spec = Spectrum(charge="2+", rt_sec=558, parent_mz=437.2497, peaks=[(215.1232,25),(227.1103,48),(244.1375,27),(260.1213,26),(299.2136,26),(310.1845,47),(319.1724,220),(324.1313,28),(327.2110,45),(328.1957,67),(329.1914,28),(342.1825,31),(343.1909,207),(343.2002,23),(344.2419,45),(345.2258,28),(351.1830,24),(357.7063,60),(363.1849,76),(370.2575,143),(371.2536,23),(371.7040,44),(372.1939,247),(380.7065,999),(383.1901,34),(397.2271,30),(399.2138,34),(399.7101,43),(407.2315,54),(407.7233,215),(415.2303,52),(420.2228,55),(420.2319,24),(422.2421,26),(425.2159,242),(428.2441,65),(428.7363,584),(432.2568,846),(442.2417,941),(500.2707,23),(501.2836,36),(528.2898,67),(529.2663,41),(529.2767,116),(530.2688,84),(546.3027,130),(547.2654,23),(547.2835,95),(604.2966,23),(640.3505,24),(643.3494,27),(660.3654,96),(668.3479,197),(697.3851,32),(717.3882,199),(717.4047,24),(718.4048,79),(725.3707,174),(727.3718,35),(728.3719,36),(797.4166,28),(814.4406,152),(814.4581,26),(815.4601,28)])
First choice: RGLDSRGL - very high
Mods: none
Formula: C35H64N14O12
Explained intensity: 55%
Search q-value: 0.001
Precursor neutral mass: 872.485 Da
Peaks accounted for:
442.24,b(4)
432.26,y(4)
428.74,parent-NH3++
425.22,b(4)-NH3
343.19,b(6)++
717.39,y(7)
668.35,b(6)-NH3
725.37,b(7)-NH3
529.28,b(5)
660.37,y(6)
547.28,y(5)
363.18,b(7)-NH3++
328.20,y(3)-NH3
428.24,parent-H2O++
415.23,y(4)-NH3
310.18,b(3)-NH3
327.21,b(3)
371.70,b(7)++
345.23,y(3)
643.35,y(6)-NH3
299.21,a(3)

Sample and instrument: Source organism: Mus musculus. The workflow contained no protease digestion step. Instrument used: timsTOF HT.